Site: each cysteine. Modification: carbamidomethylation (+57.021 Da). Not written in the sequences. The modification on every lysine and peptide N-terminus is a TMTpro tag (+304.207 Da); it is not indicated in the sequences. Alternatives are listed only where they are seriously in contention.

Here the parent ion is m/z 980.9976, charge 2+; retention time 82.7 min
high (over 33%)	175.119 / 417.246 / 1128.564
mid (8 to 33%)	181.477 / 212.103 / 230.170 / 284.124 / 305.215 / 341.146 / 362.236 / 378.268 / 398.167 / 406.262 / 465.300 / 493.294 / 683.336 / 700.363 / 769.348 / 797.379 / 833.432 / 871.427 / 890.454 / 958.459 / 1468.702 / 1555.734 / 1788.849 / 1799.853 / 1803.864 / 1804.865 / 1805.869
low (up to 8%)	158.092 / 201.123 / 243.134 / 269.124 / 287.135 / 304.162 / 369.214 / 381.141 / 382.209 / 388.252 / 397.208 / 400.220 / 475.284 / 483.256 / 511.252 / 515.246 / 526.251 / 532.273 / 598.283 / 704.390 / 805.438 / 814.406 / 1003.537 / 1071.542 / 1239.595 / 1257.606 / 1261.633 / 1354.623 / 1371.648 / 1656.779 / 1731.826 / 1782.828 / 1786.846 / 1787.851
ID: TSPNEGLSGNPADLER (near certain)
Elemental formula: C75[13C]7H134N22[15N]2O31
Theoretical neutral mass: 1959.9822 Da
Mass error: -0.8 ppm
Share of listed intensity explained: 75%
Cleavages seen: 14 of 15
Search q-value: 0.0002
Order not shown by the fragments: P11-A12
Explained peaks: 175.119 -> y1, 304.162 -> y2, 417.246 -> y3, 532.273 -> y4, 700.363 -> y6, 814.406 -> y7, 871.427 -> y8, 958.459 -> y9, 1071.542 -> y10, 1128.564 -> y11, 1257.606 -> y12, 1371.648 -> y13, 1468.702 -> y14, 1555.734 -> y15, 406.262 -> b1, 493.294 -> b2, 704.390 -> b4, 833.432 -> b5, 890.454 -> b6, 1003.537 -> b7, 1261.633 -> b10, 158.092 -> y1-NH3, 287.135 -> y2-NH3, 400.220 -> y3-NH3, 515.246 -> y4-NH3, 683.336 -> y6-NH3, 797.379 -> y7-NH3, 1239.595 -> y12-H2O, 1354.623 -> y13-NH3, 475.284 -> b2-H2O, 378.268 -> a1, 465.300 -> a2, 805.438 -> a5, 201.123 -> LS internal, 212.103 -> PN internal, 243.134 -> LE internal, 269.124 -> GNP internal, 284.124 -> PAD internal, 341.146 -> PNE internal, 397.208 -> PADL internal, 398.167 -> PNEG internal, 511.252 -> PNEGL internal, 526.251 -> PADLE internal, 598.283 -> PNEGLS internal, 305.215 -> intact tag

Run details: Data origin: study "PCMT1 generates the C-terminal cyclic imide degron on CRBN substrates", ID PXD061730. Species in the dataset: Homo sapiens and Mus musculus. Experimental condition: run type: fraction series; material: hippocampus; tmt channels: wild type and Crbn knockout mice (4 each); fraction: 10. Cleaved with trypsin. The spectra come from Orbitrap Eclipse, and fragmentation was by HCD.